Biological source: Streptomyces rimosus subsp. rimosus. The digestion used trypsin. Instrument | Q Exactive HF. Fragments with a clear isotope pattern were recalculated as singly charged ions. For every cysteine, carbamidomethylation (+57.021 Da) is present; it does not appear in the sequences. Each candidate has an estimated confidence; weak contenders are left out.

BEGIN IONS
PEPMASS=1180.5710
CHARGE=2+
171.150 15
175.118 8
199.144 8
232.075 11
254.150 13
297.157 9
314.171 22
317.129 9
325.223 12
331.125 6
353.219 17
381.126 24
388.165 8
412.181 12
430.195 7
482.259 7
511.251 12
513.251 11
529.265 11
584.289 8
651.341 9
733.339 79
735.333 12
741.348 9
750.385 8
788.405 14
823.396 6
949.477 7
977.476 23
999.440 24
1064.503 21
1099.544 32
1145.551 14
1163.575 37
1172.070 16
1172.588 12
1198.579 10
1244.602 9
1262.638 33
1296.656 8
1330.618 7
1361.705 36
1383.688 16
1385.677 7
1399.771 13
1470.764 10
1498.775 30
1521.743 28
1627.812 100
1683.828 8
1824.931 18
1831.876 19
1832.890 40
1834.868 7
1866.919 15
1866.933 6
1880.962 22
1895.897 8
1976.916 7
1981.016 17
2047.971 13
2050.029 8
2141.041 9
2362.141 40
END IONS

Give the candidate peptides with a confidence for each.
{"VVDAGSPDVHSVVVHEPVGVCAM": 0.99}

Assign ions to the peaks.
b16	1627.81
y7	733.34
y17 M+1	1832.89
b12	1163.58
b14	1361.71
b13	1262.64
b15	1498.78
y3	381.13
y9	999.44
b10	977.48
b19	1880.96
b3	314.17
b11	1064.50
y17	1831.88
internal PVGV	353.22
y13	1383.69
parent-NH3²⁺	1172.07
a2	171.15
b12-H2O	1145.55
internal PVG	254.15
b6-H2O	511.25
b6	529.27
internal CA	232.08
internal PVGVC	513.25
internal GVC	317.13
b8	741.35
internal PVGVCA	584.29
y12	1296.66
internal GVCA	388.17
b2	199.14
a10	949.48
internal DAGS	331.13

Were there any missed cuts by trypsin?
There are none.

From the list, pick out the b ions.
b2, b3, b6, b8, b10, b11, b12, b13, b14, b15, b16 and b19.